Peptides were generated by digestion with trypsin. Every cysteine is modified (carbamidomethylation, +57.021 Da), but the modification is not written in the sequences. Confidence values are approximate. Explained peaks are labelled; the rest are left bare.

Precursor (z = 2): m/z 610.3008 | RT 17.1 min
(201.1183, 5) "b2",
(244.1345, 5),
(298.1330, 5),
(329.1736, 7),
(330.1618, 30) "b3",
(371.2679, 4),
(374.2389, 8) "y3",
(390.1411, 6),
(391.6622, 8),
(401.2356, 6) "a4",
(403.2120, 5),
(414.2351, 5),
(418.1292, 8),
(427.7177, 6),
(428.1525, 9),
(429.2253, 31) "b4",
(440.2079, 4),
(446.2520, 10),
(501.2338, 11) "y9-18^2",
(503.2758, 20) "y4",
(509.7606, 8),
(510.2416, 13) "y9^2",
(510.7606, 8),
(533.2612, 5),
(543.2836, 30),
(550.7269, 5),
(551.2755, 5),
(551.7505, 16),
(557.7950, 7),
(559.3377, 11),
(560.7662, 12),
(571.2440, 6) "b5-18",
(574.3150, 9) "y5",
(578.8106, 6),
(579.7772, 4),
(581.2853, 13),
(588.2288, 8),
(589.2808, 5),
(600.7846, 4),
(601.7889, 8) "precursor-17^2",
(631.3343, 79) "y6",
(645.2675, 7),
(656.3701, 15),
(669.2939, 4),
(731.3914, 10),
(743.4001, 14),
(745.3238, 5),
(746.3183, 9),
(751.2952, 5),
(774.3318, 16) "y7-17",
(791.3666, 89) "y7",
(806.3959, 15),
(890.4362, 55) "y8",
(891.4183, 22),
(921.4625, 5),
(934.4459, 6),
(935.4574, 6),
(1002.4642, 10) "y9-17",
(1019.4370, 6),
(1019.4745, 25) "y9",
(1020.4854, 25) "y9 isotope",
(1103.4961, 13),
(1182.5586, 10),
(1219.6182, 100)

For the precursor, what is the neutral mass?
1218.587 Da, from (m/z − 1.00728) × 2.

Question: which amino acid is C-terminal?
Lysine, written K.

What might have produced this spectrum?
SIEVCGAEVQK
Probability correct: 0.99

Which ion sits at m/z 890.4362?
m/z 890.4362 is y8: the last 8 residues (VCGAEVQK), charge 1+.

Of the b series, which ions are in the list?
b2, b3 and b4.

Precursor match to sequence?
Expected m/z 610.3030; deviation -3.6 ppm.